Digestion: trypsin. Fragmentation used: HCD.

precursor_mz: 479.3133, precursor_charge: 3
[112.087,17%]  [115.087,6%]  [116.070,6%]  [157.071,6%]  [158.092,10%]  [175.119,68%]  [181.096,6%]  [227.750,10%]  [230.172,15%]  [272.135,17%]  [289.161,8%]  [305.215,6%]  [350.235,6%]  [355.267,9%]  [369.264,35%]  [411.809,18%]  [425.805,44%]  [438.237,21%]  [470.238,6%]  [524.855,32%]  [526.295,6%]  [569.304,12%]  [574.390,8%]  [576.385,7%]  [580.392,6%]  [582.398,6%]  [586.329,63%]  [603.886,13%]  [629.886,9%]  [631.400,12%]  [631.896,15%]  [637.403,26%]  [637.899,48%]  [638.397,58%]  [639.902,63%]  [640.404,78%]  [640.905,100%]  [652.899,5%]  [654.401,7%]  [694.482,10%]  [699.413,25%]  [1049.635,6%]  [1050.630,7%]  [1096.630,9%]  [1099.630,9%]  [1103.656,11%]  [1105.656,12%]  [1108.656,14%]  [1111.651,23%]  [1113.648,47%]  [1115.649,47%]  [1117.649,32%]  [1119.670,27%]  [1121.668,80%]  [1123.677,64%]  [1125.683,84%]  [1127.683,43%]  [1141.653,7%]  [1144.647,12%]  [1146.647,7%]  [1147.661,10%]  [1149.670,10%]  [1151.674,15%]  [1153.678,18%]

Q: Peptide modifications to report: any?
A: Yes. Modification(s): a TMTpro tag on the N-terminus and a TMTpro tag on K1.

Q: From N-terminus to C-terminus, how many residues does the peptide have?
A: It has 7 residues.

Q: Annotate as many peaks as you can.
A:
175.119: y1 +R
289.161: y2 +N
586.329: y5 +PTV
699.413: y6 +I
369.264: b1(2+) +[TMTpro]-K[TMTpro]
425.805: b2(2+) +I
524.855: b4(2+) +PT
574.390: b5(2+) +V
631.400: b6(2+) +N
158.092: y1-NH3
272.135: y2-NH3
569.304: y5-NH3
112.087: R-NH3 immonium
305.215: whole tag

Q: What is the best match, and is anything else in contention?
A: [TMTpro]-K[TMTpro]IPTVNR
Certainty: confident, 98%
Not ruled out: none in contention

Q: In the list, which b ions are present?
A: b1, b2, b4, b5 and b6.

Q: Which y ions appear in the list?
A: y1, y2, y5 and y6.

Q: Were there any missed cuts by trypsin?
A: 1 found, after K1.

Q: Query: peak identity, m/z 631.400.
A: m/z 631.400 is assigned as b6(2+), that is, the first 6 residues (KIPTVN), charge 2+.